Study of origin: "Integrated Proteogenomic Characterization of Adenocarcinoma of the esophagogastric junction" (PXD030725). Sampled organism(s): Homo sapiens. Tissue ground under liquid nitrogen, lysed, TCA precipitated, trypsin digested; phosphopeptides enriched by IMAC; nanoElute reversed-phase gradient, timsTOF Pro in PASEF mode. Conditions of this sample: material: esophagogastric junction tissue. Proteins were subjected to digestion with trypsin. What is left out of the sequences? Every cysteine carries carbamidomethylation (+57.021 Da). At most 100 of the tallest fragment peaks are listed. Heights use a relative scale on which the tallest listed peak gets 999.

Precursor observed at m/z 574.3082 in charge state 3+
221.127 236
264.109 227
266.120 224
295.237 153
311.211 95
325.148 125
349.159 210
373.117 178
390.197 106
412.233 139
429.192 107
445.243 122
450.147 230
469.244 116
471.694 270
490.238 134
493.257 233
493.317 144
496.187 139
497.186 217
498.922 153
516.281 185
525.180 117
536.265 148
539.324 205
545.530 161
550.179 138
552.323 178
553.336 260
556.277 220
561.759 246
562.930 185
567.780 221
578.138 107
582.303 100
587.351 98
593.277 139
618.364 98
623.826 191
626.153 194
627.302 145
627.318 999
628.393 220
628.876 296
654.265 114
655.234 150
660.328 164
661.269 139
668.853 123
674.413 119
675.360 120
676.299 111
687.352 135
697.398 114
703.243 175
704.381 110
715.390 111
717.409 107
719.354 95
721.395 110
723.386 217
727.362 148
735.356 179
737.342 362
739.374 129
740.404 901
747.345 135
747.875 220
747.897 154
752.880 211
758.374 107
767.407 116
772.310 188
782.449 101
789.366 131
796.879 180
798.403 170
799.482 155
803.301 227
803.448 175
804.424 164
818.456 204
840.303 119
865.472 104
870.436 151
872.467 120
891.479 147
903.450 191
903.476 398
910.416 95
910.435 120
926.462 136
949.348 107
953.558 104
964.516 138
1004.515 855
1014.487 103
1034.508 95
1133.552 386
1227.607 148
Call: ILTFLETYLASGHQK - firm, 99%
Formula: C80H125N19O23; Monoisotopic mass: 1719.9196 Da; Bond coverage: 11 of 14; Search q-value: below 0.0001; Source protein: T-complex protein 11-like protein 1 (TCP11L1, Q9NUJ3); Residues: 446-460; Observed mass: 1719.903 Da; Stretches of unproven order: T3-F4, H13-K15
Annotation: y3 at 412.233; y4 at 469.244; y5 at 556.277; y6 at 627.318; y7 at 740.404; y8 at 903.476; y9 at 1004.515; y10 at 1133.552; y11++ at 623.826; y13++ at 747.875; y13+++ at 498.922; y14++ at 804.424; b6 at 717.409; b7 at 818.456; y7-NH3 at 723.386; y13-NH3++ at 739.374